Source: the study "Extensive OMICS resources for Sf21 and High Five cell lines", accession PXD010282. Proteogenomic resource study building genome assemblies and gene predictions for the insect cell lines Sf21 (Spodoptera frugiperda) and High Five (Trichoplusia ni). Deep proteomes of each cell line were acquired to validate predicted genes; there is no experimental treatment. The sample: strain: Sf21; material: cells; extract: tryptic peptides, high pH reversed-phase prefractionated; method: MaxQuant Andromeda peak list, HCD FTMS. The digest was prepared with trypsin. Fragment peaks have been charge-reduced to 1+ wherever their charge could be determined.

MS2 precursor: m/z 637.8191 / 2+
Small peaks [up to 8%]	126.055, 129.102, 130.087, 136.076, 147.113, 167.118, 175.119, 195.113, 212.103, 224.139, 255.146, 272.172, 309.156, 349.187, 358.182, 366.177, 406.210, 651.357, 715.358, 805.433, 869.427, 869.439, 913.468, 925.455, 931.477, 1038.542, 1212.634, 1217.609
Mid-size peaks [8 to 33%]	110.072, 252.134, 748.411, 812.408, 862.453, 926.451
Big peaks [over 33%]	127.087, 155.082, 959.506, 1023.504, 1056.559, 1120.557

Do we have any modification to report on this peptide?
Yes, it is modified: oxidation on M10.

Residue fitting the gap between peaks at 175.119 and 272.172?
The gap comes to 97.053. The residue that fits is proline (P), residue mass 97.053.

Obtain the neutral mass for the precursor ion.
Take the m/z, subtract 1.00728, multiply what remains by 2, and you get 1273.624 Da.

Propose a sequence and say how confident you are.
GPPPGGPPQM[+15.9949]APR 0.95

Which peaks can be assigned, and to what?
a2 (127.087), b2 (155.082), y11-CH4SO (1056.559), y11 (1120.557), y10-CH4SO (959.506), y10 (1023.504), b3 (252.134), y7 (812.408), y9-CH4SO (862.453), y7-CH4SO (748.411), y9 (926.451), y1 (175.119), y8-CH4SO (805.433), int. PPGG (309.156), y2 (272.172), y8 (869.427), int. PP (195.113), y6 (715.358), a3 (224.139), b4 (349.187), int. PGG (212.103), y6-CH4SO (651.357), y12 (1217.609), b5 (406.210), y6^2 (358.182), y2-NH3 (255.146), int. PP-CO (167.118)

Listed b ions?
b2, b3, b4 and b5.